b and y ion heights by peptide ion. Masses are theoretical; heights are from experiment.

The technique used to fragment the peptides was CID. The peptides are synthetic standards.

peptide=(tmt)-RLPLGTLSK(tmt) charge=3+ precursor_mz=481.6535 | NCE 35
188.642   1 y1++
193.639   7 b1++
250.181   2 b2++
288.700   2 y3++
298.708   3 b3++
355.250   5 b4++
376.276   29 y1
383.760   12 b5++
386.271   6 b1
424.276   2 y6++
434.284   27 b6++
463.308   100 y2
472.803   11 y7++
490.826   9 b7++
499.355   3 b2
529.345   2 y8++
534.342   11 b8++
576.392   30 y3
677.440   8 y4
709.492   4 b4
734.461   16 y5
766.514   3 b5
847.545   1 y6
867.561   5 b6
944.598   4 y7
980.645   2 b7

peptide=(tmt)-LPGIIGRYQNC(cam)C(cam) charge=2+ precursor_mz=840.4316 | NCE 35
339.079   2 y2
343.254   41 b1
440.307   1 b2
453.122   3 y3
468.813   2 b7++
497.328   4 b3
535.729   1 y8++
610.413   9 b4
614.374   3 b9++
669.308   22 y11++
671.396   5 b10++
723.497   11 b5
744.244   3 y5
751.411   12 b11++
780.518   3 b6
900.345   2 y6
936.619   2 b7
957.367   13 y7
1070.451   11 y8
1099.682   1 b8
1183.535   2 y9
1227.741   2 b9
1240.556   3 y10
1337.609   100 y11
1341.784   2 b10

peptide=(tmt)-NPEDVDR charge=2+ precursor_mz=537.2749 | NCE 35
175.119   29 y1
290.146   2 y2
344.213   27 b1
365.672   2 y6++
389.214   80 y3
441.266   2 b2
504.241   13 y4
570.308   13 b3
685.335   100 b4
730.337   28 y6
784.404   9 b5
899.431   59 b6

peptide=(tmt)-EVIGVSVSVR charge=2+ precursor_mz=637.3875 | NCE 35
274.187   6 y2
359.213   87 b1
361.219   7 y3
458.281   78 b2
460.288   7 y4
547.320   23 y5
571.365   67 b3
646.388   11 y6
703.410   91 y7
727.455   70 b5
814.487   37 b6
816.494   99 y8
913.556   16 b7
915.562   100 y9
1000.588   35 b8
1099.656   11 b9

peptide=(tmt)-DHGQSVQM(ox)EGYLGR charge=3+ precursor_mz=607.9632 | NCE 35
232.140   18 y2
241.632   8 b2++
270.142   6 b3++
334.172   76 b4++
345.224   35 y3
377.688   40 b5++
421.197   5 y7++
427.222   19 b6++
482.256   48 b2
485.227   24 y8++
491.251   69 b7++
508.288   19 y4
534.761   11 y9++
539.278   23 b3
564.769   31 b8++
565.309   100 y5
578.277   8 y10++
629.290   47 b9++
642.306   2 y11++
657.801   26 b10++
667.336   29 b4
670.817   11 y12++
694.352   58 y6
739.346   39 y13++
754.368   15 b5
795.875   29 b12++
824.385   11 b13++
841.387   66 y7
853.437   39 b6
969.446   68 y8
981.495   11 b7
1068.514   8 y9
1155.546   10 y10

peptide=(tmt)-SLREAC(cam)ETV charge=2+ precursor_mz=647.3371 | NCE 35
219.134   5 y2
317.202   6 b1
358.219   8 b4++
393.737   8 b5++
430.286   7 b2
473.753   13 b6++
508.207   3 y4
538.274   74 b7++
579.244   1 y5
586.387   8 b3
588.798   100 b8++
715.430   6 b4
786.467   6 b5
864.388   5 y7
946.498   3 b6
977.472   6 y8
1075.540   12 b7
1176.588   2 b8

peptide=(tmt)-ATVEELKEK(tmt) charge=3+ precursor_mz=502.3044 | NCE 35
301.207   2 b1
317.210   33 y3++
373.752   69 y4++
376.276   69 y1
402.255   8 b2
438.274   12 y5++
505.318   62 y2
552.329   1 y7++
565.319   13 b8++
602.853   4 y8++
630.366   37 b4
633.413   42 y3
746.497   4 y4
759.409   100 b5
872.493   64 b6
875.540   1 y5
1000.588   1 b7

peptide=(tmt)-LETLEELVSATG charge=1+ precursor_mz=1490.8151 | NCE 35
472.297   4 b2
573.345   7 b3
686.429   9 b4
815.471   19 b5
944.514   81 b6
1019.526   4 y10
1057.598   79 b7
1156.666   100 b8
1243.698   30 b9
1314.735   6 b10
1415.783   24 b11

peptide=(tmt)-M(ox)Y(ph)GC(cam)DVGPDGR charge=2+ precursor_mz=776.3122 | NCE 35
232.140   27 y2
347.167   3 y3
377.206   3 b1
444.220   6 y4
466.698   2 y9++
501.242   24 y5
600.310   100 y6
620.235   3 b2
677.257   2 b3
715.337   7 y7
837.287   2 b4
875.368   2 y8
932.389   4 y9
952.314   68 b5
1051.383   23 b6
1108.404   8 b7
1175.419   4 y10
1205.457   2 b8
1320.484   50 b9
1377.505   3 b10

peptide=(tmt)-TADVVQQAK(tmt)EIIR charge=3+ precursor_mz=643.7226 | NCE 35
288.203   2 y2
331.218   4 b1
401.287   10 y3
402.255   6 b2
444.297   1 y5++
479.816   4 y6++
517.282   48 b3
530.330   3 y4
543.845   4 y7++
607.875   8 y8++
616.350   24 b4
657.409   6 y9++
700.419   14 b9++
706.943   85 y10++
715.419   17 b5
764.940   58 b10++
799.975   20 y12++
821.482   21 b11++
843.477   7 b6
878.024   48 b12++
887.588   100 y5
958.625   5 y6
971.536   2 b7
1042.573   2 b8
1086.683   3 y7
1214.742   3 y8
1313.810   1 y9

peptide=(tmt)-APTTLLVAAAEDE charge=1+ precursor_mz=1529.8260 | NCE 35
499.308   3 b3
600.355   15 b4
713.440   46 b5
826.524   88 b6
925.592   100 b7
996.629   88 b8
1067.666   83 b9
1138.703   42 b10
1229.626   4 y12
1267.746   43 b11
1382.773   63 b12

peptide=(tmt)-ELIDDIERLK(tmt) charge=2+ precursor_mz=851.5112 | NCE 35
359.213   31 b1
376.276   27 y1
444.297   17 y5++
472.297   24 b2
489.360   13 y2
501.811   31 y6++
559.324   27 y7++
585.381   19 b3
607.335   16 b8++
615.866   4 y8++
645.461   38 y3
663.877   7 b9++
700.408   100 b4
774.503   24 y4
815.435   90 b5
887.588   90 y5
928.519   7 b6
1002.615   94 y6
1057.562   25 b7
1117.641   22 y7
1213.663   9 b8
1230.725   16 y8
1326.747   16 b9
1343.810   30 y9

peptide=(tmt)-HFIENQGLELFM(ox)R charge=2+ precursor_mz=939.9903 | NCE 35
367.229   50 b1
514.298   50 b2
627.382   50 b3
756.424   100 b4
881.455   50 y7
1297.674   50 b9

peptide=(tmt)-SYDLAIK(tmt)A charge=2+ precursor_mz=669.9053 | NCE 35
317.202   10 b1
447.313   25 y2
480.266   6 b2
511.808   20 y7++
560.397   22 y3
595.292   100 b3
625.381   68 b7++
631.434   17 y4
708.377   15 b4
744.518   81 y5
779.414   28 b5
859.545   11 y6
892.498   19 b6
1022.608   11 y7